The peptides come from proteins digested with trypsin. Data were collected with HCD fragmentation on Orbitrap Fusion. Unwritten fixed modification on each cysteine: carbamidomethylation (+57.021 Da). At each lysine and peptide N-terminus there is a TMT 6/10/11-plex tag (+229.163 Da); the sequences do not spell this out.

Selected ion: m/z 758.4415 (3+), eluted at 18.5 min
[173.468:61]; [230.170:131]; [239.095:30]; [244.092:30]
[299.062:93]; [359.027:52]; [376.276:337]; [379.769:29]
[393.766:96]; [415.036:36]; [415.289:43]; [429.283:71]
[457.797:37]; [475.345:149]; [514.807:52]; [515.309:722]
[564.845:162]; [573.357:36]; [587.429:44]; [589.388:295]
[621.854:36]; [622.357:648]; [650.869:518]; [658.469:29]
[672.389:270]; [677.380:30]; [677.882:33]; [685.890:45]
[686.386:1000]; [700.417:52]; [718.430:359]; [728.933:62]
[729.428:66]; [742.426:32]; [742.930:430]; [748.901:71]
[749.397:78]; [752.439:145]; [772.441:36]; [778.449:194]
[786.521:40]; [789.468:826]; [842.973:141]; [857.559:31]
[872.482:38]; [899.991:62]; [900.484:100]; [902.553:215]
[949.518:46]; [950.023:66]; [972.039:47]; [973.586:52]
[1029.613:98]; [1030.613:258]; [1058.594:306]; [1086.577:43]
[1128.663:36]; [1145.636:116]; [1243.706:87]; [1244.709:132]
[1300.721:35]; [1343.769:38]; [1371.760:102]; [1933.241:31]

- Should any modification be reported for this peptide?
  No reportable modification.

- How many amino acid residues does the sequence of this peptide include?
  The peptide is 16 residues long.

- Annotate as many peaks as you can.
  y1 at 376.276 | y2 at 475.345 | y3 at 589.388 | y4 at 718.430 | y5 at 789.468 | y6 at 902.553 | y7 at 973.586 | y8 at 1030.613 | y9 at 1145.636 | y10 at 1244.709 | b1 at 587.429 | b2 at 658.469 | b3 at 786.521 | b3 2+ at 393.766 | b4 at 857.559 | b4 2+ at 429.283 | b5 2+ at 457.797 | b6 at 1029.613 | b6 2+ at 515.309 | b7 2+ at 564.845 | b8 at 1243.706 | b8 2+ at 622.357 | b9 at 1300.721 | b9 2+ at 650.869 | b10 at 1371.760 | b10 2+ at 686.386 | b11 2+ at 742.930 | b12 2+ at 778.449 | b13 2+ at 842.973 | b14 2+ at 899.991 | b15 2+ at 949.518 | y4-H2O at 700.417 | y5-NH3 at 772.441 | b10-H2O 2+ at 677.380 | a10 at 1343.769 | precursor-H2O 3+ at 752.439 | internal-EN at 244.092 | tag ion at 230.170 | b10-H2O 2+ isotope at 677.882 | b15 2+ isotope at 950.023

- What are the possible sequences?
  {"KAQAGDVDGAIAENVK": "99%"}

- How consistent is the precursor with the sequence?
  Against the calculated m/z of 758.4405, the error is +1.4 ppm.